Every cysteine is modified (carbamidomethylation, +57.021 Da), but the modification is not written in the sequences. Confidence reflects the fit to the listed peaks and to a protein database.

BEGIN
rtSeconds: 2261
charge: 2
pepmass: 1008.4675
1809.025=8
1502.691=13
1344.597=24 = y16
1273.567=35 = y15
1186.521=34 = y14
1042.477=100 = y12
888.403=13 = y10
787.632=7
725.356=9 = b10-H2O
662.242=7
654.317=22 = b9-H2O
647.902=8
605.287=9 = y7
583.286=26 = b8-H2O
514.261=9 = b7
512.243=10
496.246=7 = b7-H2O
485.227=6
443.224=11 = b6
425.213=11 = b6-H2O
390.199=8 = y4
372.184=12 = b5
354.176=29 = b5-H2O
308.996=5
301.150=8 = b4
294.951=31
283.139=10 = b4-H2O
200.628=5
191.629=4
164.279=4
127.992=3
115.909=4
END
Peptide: AASAAAASAASGSPGPGEGSAGGEK
Estimated probability: 0.90
Modified residues: none
Formula: C80H130N26O35
Intensity explained: 77%
Bond coverage: 11 of 24
Neutral mass: 2014.920 Da

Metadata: Sample species: Homo sapiens. Fragmentation by HCD.